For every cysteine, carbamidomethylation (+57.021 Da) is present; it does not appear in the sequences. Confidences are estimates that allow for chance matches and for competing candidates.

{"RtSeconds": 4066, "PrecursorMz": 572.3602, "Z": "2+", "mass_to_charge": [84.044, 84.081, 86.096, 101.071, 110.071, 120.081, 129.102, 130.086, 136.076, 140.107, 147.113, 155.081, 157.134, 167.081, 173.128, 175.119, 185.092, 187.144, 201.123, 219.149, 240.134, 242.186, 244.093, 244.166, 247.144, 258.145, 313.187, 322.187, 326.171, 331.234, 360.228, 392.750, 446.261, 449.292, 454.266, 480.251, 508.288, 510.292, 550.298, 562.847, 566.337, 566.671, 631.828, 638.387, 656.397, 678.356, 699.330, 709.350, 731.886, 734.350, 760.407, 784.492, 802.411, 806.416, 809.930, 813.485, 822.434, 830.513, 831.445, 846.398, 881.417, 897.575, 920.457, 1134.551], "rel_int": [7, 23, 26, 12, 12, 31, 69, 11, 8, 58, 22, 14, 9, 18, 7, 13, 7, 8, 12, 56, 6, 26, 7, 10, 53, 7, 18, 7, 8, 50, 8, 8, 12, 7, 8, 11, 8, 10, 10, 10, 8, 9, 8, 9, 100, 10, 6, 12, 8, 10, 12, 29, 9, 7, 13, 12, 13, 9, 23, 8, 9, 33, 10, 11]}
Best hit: FVIKPIDK[Propionyl]K
Chance of being right: 0.90
Lower-ranked matches: none close
Modifications: propionylation on K8
Elemental formula: C56H94N12O13
Error: -0.4 ppm
Bonds covered: 6 of 8
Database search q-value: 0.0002
Measured neutral mass: 1142.706 Da
Ion assignments: y(1)+ (147.113), y(2)+ (331.234), y(3)+ (446.261), y(5)+ (656.397), y(6)+ (784.492), y(6)++ (392.750), y(7)+ (897.575), y(7)++ (449.292), b(2)+ (247.144), b(3)+ (360.228), b(7)+ (813.485), y(1)-H2O+ (129.102), y(1)-NH3+ (130.086), y(5)-H2O+ (638.387), a(2)+ (219.149), int(IK) (242.186), int(PID) (326.171), int(KPID) (454.266), int(PIDK[Propionyl]) (510.292), Imm-K-NH3 (84.081), Imm-L/I (86.096), Imm-F (120.081)

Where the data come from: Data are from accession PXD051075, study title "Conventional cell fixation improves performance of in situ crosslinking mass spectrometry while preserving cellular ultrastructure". Organisms in this study: Escherichia coli and Homo sapiens. Conditions of this sample: strain: A549; material: cells; treatment: 4% formaldehyde fixation; dose: 1 mM labeling reagent; time: 30 min labeling; medium: Ham's F-12K with 10% FBS. The proteins had been digested by trypsin. Recorded with HCD fragmentation (instrument: Orbitrap Eclipse).